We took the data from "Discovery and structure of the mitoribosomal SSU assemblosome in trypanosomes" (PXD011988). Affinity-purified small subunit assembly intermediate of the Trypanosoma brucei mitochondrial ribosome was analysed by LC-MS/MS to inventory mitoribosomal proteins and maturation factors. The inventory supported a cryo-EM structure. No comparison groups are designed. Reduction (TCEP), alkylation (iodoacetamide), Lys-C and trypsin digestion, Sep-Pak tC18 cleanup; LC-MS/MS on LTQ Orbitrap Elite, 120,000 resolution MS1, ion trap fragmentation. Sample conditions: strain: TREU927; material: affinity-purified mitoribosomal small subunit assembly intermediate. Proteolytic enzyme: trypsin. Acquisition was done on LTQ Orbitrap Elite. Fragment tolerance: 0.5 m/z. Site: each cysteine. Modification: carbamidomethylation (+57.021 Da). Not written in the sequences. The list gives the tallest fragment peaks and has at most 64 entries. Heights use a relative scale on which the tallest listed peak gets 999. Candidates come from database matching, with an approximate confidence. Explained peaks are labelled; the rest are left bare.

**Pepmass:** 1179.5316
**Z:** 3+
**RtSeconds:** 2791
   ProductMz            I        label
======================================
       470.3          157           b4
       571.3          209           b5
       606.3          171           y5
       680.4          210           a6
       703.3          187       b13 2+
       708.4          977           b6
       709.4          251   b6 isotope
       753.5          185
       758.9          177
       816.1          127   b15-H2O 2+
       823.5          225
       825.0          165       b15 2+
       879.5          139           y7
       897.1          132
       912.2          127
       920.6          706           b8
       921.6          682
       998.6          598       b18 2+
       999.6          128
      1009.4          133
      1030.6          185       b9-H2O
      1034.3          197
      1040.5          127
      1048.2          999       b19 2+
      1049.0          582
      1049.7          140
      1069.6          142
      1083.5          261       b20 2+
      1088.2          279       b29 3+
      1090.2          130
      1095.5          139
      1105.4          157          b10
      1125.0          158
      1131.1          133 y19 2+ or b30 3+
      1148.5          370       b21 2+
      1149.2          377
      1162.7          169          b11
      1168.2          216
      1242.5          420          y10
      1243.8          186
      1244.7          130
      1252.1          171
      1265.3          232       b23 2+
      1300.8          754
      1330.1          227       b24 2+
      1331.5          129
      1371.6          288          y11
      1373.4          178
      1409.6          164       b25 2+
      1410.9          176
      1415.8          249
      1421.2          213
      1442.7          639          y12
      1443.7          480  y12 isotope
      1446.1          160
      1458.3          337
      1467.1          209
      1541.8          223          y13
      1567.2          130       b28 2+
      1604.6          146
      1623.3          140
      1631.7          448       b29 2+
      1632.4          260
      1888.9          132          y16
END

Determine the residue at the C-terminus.
That is lysine (K).

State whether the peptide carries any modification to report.
None to report.

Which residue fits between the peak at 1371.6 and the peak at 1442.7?
Difference 71.1, in line with alanine (A) (residue mass 71.0).

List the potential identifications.
  RALETHPDQGGNKEDFAEVAEAYECLSNEEK	secure, 99%